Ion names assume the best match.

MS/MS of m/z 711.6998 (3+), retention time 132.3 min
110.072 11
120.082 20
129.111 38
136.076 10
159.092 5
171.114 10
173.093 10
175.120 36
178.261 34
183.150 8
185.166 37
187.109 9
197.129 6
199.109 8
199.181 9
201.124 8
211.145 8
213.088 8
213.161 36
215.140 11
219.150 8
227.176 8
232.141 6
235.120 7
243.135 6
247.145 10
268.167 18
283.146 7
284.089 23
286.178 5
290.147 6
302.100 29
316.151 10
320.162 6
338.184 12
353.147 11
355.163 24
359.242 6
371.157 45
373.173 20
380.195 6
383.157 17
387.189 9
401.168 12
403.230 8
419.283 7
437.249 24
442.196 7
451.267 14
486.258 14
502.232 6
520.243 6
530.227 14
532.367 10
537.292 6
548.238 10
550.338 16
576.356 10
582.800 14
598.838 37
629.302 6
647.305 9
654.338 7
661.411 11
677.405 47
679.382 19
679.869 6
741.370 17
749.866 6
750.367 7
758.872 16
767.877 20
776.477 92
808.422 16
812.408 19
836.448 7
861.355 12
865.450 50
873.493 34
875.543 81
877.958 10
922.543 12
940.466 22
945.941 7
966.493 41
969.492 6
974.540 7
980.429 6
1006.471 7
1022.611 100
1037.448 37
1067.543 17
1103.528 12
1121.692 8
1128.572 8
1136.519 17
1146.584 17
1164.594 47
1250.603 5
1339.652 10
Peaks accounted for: y1 (175.120) | y2 (338.184) | y3 (451.267) | y4 (550.338) | y5 (679.382) | y6 (808.422) | y7 (865.450) | y8 (966.493) | y9 (1067.543) | y10 (1164.594) | y10²⁺ (582.800) | y14²⁺ (767.877) | b2 (213.161) | b10 (969.492) | y10-H2O (1146.584) | y14-H2O²⁺ (758.872) | b9-H2O (836.448) | a2 (185.166) | internal ISD (316.151) | internal SDAP (371.157) | internal ISDA (387.189) | Y immonium (136.076)
Candidates, best first:
- LVISDAPGTDPTTGEEVIYR | 99%
Chemical formula: C93H149N23O34
Mass error: +6.5 ppm
Backbone bonds with an ion: 12 of 19
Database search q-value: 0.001
From protein: Hypothetical conserved protein (RHE_CH04039, Q2K303)
Organism: Rhizobium etli
Measured neutral mass: 2132.078 Da
Stretches of unproven order: L1-V2, I3-A6, P7-D10

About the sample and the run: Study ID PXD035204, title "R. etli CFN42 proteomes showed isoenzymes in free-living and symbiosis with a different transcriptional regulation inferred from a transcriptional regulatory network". The sample was prepared from Rhizobium etli CFN 42. Recorded for this sample: strain: CFN42; material: bacteroids from root nodules; setting: symbiosis with Phaseolus vulgaris; time: 18 days post-inoculation. The protease here was trypsin. Recorded with HCD fragmentation (instrument: LTQ).